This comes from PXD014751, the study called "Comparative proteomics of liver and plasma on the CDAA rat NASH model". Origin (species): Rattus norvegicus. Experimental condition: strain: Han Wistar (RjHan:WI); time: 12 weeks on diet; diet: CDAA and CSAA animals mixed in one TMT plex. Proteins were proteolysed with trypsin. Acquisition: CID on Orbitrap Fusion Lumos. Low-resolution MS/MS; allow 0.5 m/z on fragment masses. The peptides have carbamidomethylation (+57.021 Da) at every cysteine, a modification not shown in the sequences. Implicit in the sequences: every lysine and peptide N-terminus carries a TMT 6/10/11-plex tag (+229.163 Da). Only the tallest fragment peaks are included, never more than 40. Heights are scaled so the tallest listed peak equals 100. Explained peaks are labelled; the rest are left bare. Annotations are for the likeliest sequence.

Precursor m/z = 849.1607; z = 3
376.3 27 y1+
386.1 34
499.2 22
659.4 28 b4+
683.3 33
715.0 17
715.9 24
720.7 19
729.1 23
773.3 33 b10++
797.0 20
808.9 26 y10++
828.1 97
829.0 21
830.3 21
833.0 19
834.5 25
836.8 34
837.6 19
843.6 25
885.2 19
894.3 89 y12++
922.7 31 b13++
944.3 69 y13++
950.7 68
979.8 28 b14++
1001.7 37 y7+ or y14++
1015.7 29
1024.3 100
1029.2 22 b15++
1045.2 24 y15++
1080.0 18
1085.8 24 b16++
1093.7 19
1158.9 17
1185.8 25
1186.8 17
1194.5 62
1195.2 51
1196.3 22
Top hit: NLSDVATKQEGLENVLK (secure, 99%)
PTMs: only the fixed ones | Formula: C103[13C]12H196N25[15N]3O35 | Calculated mass: 2544.4732 Da | Error: -5.1 ppm | Intensity explained: 33% | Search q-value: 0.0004 | Neutral mass: 2544.460 Da